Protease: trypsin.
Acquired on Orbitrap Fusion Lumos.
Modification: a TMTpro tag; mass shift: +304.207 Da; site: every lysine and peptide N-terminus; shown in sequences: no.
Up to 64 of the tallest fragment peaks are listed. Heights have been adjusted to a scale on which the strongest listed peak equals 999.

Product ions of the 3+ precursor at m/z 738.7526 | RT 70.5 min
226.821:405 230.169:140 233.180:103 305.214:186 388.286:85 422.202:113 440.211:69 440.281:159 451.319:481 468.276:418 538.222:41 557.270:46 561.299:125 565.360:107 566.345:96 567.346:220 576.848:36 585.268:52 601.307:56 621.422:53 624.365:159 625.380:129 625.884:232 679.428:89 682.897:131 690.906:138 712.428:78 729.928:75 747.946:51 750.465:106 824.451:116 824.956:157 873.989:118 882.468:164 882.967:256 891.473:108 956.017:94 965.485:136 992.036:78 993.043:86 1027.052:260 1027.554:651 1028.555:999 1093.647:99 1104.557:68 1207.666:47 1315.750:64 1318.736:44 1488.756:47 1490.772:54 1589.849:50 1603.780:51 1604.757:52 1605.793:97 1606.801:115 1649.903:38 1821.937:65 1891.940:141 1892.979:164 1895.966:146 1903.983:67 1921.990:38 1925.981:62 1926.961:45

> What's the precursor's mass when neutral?
With 1.00728 as the proton mass, (m/z − 1.00728) × 3 = 2213.236 Da.

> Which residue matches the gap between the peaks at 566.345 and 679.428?
It works out to 113.083, which fits leucine or isoleucine (L/I) (residue mass 113.084).

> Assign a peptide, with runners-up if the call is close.
YVGPEDRPFVALDK
Assignment confidence: almost certain
Close rivals: n/a

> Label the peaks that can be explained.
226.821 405 none
230.169 140 none
233.180 103 none
305.214 186 intact tag
388.286 85 none
422.202 113 none
440.211 69 none
440.281 159 a1
451.319 481 y1
468.276 418 b1
538.222 41 none
557.270 46 none
561.299 125 b7++
565.360 107 none
566.345 96 y2
567.346 220 b2
576.848 36 none
585.268 52 none
601.307 56 b8-NH3++
621.422 53 none
624.365 159 b3
625.380 129 y8++
625.884 232 none
679.428 89 y3
682.897 131 y9++
690.906 138 none
712.428 78 none
729.928 75 none
747.946 51 none
750.465 106 y4
824.451 116 y12++
824.956 157 b12++
873.989 118 y13++
882.468 164 b13++
882.967 256 b13++ 13C
891.473 108 none
956.017 94 none
965.485 136 b6
992.036 78 none
993.043 86 none
1027.052 260 none
1027.554 651 none
1028.555 999 none
1093.647 99 y7
1104.557 68 b7-NH3
1207.666 47 none
1315.750 64 none
1318.736 44 none
1488.756 47 none
1490.772 54 none
1589.849 50 none
1603.780 51 none
1604.757 52 none
1605.793 97 none
1606.801 115 none
1649.903 38 none
1821.937 65 none
1891.940 141 none
1892.979 164 none
1895.966 146 none
1903.983 67 none
1921.990 38 none
1925.981 62 none
1926.961 45 none